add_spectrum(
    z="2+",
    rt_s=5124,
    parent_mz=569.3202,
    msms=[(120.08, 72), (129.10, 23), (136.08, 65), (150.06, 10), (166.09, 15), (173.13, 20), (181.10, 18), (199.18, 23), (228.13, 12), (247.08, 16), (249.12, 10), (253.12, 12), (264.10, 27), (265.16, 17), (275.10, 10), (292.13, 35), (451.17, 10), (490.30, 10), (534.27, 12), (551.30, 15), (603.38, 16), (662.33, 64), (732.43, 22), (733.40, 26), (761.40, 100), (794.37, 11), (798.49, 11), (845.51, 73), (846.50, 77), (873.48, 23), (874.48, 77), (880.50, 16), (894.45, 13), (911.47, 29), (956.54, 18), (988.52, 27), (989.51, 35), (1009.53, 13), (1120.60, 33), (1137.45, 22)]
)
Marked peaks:
mz,ion
120.08,imm F
166.09,y1+
253.12,y2+
798.49,b6+
880.50,y7+
1009.53,y8+
Rank 1: KEWKIISSF
Conf.: probable, 90%
Alternative assignments: -
PTMs: none
Error: +2.5 ppm
Intensity explained: 12%
Bonds covered: 5 of 8
Protein: TPR and ankyrin repeat-containing protein 1 (TRANK1, O15050)
Location: 1588-1596
Species: Homo sapiens
Measured neutral mass: 1136.626 Da
Order not shown by the fragments: W3-I6

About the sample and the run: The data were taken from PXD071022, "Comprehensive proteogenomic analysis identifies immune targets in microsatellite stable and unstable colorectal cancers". Sample origin: Homo sapiens. Sample conditions: material: primary tumor tissue (colon); clinical group: colorectal adenocarcinoma; extract: HLA class I peptides (W6/32 immunoprecipitation). The experiment did not involve protease digestion of the sample. The measurements were made on Orbitrap Ascend.